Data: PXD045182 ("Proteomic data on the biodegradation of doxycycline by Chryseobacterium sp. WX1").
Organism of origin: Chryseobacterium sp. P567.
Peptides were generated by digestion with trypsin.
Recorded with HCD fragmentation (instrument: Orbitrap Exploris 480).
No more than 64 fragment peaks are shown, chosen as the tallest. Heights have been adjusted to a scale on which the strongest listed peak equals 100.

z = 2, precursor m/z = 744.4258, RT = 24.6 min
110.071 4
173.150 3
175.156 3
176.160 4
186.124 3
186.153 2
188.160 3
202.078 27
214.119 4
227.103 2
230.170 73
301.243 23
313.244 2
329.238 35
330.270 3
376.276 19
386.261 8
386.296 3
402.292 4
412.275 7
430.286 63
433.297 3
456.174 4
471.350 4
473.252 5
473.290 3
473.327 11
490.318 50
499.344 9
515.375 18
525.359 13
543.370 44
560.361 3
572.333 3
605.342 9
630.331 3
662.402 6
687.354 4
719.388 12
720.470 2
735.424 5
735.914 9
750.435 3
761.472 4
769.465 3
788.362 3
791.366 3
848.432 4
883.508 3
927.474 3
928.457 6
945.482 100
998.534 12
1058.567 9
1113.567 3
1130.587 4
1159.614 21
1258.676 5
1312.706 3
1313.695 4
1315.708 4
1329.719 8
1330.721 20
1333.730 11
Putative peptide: (+229.16)-VTIPENN(+0.98)NK(+229.16) [99%]
Formula: C59[13C]8H112N14[15N]2O21
Matched intensity: 74%
Precursor neutral mass: 1486.837 Da
Order not shown by the fragments: none
Marked peaks: 227.103 (int(PE)); 230.170 (whole tag); 301.243 (a1); 329.238 (b1); 376.276 (y1); 402.292 (a2); 412.275 (b2-H2O); 430.286 (b2); 456.174 (int(PENN(+0.98))); 473.290 (y2-NH3); 490.318 (y2); 515.375 (a3); 525.359 (b3-H2O); 543.370 (b3); 605.342 (y3); 719.388 (y4); 735.424 (parent-H2O++); 735.914 (parent-NH3++); 769.465 (b5); 848.432 (y5); 883.508 (b6); 927.474 (y6-H2O); 928.457 (y6-NH3); 945.482 (y6); 998.534 (b7); 1058.567 (y7); 1159.614 (y8)